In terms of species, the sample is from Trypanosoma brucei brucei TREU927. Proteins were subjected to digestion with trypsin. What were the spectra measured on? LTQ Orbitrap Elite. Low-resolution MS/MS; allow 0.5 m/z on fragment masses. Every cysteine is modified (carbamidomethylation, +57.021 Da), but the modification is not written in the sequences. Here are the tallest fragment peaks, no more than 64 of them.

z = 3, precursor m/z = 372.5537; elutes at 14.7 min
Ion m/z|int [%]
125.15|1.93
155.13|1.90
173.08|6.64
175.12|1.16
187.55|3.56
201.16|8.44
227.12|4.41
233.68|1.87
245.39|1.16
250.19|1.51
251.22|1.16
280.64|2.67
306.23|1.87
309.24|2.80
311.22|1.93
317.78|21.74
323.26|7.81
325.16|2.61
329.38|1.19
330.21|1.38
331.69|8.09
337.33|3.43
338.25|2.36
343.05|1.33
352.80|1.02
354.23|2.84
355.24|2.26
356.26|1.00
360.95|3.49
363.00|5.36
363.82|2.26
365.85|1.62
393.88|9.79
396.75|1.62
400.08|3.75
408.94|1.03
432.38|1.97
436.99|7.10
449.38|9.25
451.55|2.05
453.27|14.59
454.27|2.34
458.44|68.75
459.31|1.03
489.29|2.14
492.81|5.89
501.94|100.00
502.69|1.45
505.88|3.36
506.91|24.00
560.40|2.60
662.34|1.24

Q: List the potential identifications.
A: LSELLADARK (99%)

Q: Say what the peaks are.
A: 173.08 a2; 201.16 b2; 280.64 y5^2; 337.33 y6^2; 393.88 y7^2; 449.38 y8-H2O^2; 458.44 y8^2; 489.29 y4; 501.94 y9^2; 560.40 y5

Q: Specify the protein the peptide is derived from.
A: Uncharacterized protein (Tb11.47.0024, Q387C7), residues 767 to 776.

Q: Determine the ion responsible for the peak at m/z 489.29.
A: m/z 489.29 is identified as y4, representing the last 4 residues (DARK), charge 1+.